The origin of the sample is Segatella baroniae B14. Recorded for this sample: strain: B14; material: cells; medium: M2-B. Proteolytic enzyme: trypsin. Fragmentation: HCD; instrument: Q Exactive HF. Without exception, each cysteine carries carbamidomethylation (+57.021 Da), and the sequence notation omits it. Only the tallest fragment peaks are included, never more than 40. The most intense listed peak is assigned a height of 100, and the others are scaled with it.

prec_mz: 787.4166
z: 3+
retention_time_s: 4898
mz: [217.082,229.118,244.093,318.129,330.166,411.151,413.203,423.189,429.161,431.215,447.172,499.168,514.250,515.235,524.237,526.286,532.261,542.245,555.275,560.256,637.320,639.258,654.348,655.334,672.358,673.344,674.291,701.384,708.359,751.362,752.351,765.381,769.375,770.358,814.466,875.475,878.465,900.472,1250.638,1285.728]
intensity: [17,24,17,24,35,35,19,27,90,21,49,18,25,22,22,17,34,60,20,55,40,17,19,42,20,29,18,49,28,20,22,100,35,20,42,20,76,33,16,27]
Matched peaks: 229.118: b2, 423.189: y3, 431.215: y8-17^2, 555.275: b6-18, 637.320: y5, 654.348: b7-18, 672.358: b7, 673.344: y13-18^2, 701.384: y7-64, 708.359: y6, 765.381: y7, 814.466: y8-64, 878.465: y8, 900.472: b9, 1250.638: y12
Rank 1: IDVSGTVLDPIGESVIGATIM(ox)EK [90%]
Modified residues: oxidation on M21; Molecular formula: C102H174N24O37S; Calculated mass: 2359.2192 Da; Mass error: +3.7 ppm; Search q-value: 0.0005; Taxon: Segatella baroniae; Measured neutral mass: 2359.228 Da; Order not shown by the fragments: I1-D2, V3-V7, L8-D9, P10-I11, G12-V15, T19-I20, M21-K23